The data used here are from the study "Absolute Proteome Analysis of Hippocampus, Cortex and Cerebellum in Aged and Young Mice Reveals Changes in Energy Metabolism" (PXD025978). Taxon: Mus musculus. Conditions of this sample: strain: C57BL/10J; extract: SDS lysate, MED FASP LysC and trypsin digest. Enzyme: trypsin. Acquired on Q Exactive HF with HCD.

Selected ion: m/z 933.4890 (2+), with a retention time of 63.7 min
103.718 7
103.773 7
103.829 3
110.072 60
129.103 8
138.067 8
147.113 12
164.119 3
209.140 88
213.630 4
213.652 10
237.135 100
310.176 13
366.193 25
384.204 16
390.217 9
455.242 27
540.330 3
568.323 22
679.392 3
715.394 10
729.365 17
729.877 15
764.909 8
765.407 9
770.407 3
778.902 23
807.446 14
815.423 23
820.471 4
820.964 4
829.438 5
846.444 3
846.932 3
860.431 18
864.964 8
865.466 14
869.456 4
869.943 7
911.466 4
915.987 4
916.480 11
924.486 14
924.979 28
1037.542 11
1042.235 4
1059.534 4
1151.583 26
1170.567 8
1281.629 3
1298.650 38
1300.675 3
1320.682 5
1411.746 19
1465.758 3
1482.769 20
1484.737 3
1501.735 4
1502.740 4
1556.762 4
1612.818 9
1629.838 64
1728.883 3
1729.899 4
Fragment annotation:
147.113 → y1
310.176 → y2
679.392 → y5
807.446 → y6
1037.542 → y8
1151.583 → y9
1298.650 → y10
1411.746 → y11
1482.769 → y12
1629.838 → y13
815.423 → y13++
864.964 → y14++
237.135 → b2
384.204 → b3
455.242 → b4
568.323 → b5
715.394 → b6
829.438 → b7
1059.534 → b9
729.365 → b12++
778.902 → b13++
860.431 → b14++
129.103 → y1-H2O
1281.629 → y10-NH3
1465.758 → y12-NH3
1612.818 → y13-NH3
366.193 → b3-H2O
1170.567 → b10-NH3
209.140 → a2
540.330 → a5
924.486 → precursor-H2O++
924.979 → precursor-NH3++
110.072 → imm H
865.466 → y14++ isotope
Ranked matches:
  HVFAIFNTEQRNVYK [tentative, 50%]
  HVFALFNTEQRNVYK [tentative, 50%]
I/L variants: identical fragment masses.